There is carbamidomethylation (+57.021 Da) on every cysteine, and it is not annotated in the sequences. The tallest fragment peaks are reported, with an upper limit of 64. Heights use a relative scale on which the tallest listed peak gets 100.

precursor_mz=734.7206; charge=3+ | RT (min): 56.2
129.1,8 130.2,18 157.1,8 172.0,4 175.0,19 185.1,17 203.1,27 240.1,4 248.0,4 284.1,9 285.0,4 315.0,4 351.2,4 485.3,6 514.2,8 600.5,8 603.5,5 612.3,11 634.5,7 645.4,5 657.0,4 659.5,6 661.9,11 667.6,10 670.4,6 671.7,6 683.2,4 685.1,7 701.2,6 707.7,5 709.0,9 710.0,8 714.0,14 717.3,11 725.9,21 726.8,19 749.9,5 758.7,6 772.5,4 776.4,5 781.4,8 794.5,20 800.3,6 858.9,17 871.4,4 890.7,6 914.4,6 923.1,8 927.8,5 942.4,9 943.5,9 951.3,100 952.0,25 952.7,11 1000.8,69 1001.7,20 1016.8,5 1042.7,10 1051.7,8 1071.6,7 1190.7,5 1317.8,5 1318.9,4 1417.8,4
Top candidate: TTVGQEAVVKFDKEGVYGFK 0.99
Share of listed intensity explained: 50%; Bond coverage: 8 of 19; Observed mass: 2201.140 Da; Order taken from the database: G4-Q5, E6-V8, K10-V16, G18-K20
Peak identities:
  129.1 y1-H2O
  130.2 y1-NH3
  175.0 a2
  185.1 b2-H2O
  203.1 b2
  284.1 b3-H2O
  351.2 y3
  514.2 y4
  634.5 y17+++
  659.5 y11++
  667.6 y18+++
  701.2 y19+++
  709.0 y12++
  781.4 y7-H2O
  858.9 y15++
  951.3 y17++
  1000.8 y18++
  1042.7 y9 or y19-NH3++
  1317.8 y11
  1318.9 y11 iso1

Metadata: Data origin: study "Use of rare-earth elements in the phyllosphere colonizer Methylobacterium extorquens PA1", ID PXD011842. Sampled organism(s): Methylorubrum extorquens PA1. Experimental condition: strain: PA1; material: bacterial cells; setting: in planta (Arabidopsis thaliana phyllosphere). Protease used: trypsin. Fragment spectra were generated by HCD and measured on Orbitrap Fusion. Fragment tolerance: 0.5 m/z.